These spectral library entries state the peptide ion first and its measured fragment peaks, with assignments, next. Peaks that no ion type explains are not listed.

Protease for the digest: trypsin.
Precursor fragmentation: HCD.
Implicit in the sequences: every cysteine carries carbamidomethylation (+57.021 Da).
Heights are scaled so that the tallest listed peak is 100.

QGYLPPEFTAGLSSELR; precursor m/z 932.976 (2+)
-----
[1403.72, 100] [y13]
[1306.67, 29] [y12]
[1080.56, 6] [y10]
[924.46, 4] [precursor-NH3²⁺]
[832.45, 5] [y8]
[761.41, 5] [y7]
[702.36, 53] [y13²⁺]
[591.31, 6] [y5]
[444.22, 5] [b4-H2O]
[349.15, 68] [b3]
[332.12, 8] [b3-NH3]
[331.14, 14] [b3-H2O]
[324.16, 7] [internal-PPE]
[321.16, 5] [a3]
[288.20, 6] [y2]
[227.10, 8] [internal-PE]
[211.14, 4] [internal-LP]
[199.11, 6] [internal-PE-CO]
[186.09, 15] [b2]
[175.12, 13] [y1]
[168.08, 4] [b2-H2O]
[136.08, 22] [immonium Y]
[120.08, 15] [immonium F]
[101.07, 6] [a1]
-----
ID confidence: 99%

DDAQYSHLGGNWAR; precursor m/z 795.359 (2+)
-----
[1160.56, 38] [y10]
[997.50, 62] [y9]
[930.40, 6] [b8]
[910.47, 48] [y8]
[773.41, 48] [y7]
[660.32, 100] [y6]
[603.30, 10] [y5]
[593.22, 7] [b5]
[430.16, 19] [b4]
[315.13, 6] [internal-DAQ]
[302.10, 40] [b3]
[292.13, 7] [internal-QY]
[274.10, 8] [a3]
[251.15, 6] [internal-HL]
[231.06, 33] [b2]
[225.10, 6] [internal-SH]
[200.10, 20] [internal-AQ]
[175.12, 20] [y1]
[136.08, 7] [immonium Y]
[110.07, 20] [immonium H]
[101.07, 16] [immonium Q]
-----
ID confidence: 99%

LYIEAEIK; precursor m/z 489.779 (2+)
-----
[865.47, 9] [y7]
[702.40, 33] [y6]
[589.32, 16] [y5]
[571.31, 7] [y5-H2O]
[460.28, 19] [y4]
[443.21, 19] [internal-IEAE]
[371.23, 6] [y3-H2O]
[330.13, 13] [internal-EAE]
[314.17, 14] [internal-IEA]
[277.15, 17] [b2]
[260.20, 35] [y2]
[249.16, 65] [a2]
[243.13, 16] [internal-IE]
[215.14, 15] [internal-IE-CO]
[201.09, 7] [internal-EA]
[147.11, 31] [y1]
[136.08, 100] [immonium Y]
[130.09, 19] [y1-NH3]
[129.10, 61] [y1-H2O]
-----
ID confidence: 99%

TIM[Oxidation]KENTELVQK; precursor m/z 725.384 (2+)
-----
[1235.63, 12] [y10]
[1171.63, 25] [y10-CH4SO]
[1088.59, 33] [y9]
[960.50, 42] [y8]
[942.49, 10] [y8-H2O]
[831.46, 22] [y7]
[693.39, 21] [precursor-CH4SO²⁺]
[618.32, 22] [y10²⁺]
[586.32, 20] [y10-CH4SO²⁺]
[487.32, 19] [y4]
[374.24, 25] [y3]
[362.18, 10] [b3]
[276.14, 33] [internal-M[Oxidation]K]
[275.17, 45] [y2]
[258.15, 55] [y2-NH3]
[257.16, 29] [y2-H2O]
[216.10, 10] [internal-NT]
[215.14, 45] [b2]
[187.14, 100] [a2]
[147.11, 31] [y1]
[130.09, 14] [y1-NH3]
[129.10, 40] [y1-H2O]
[101.07, 12] [immonium Q]
-----
ID confidence: 99%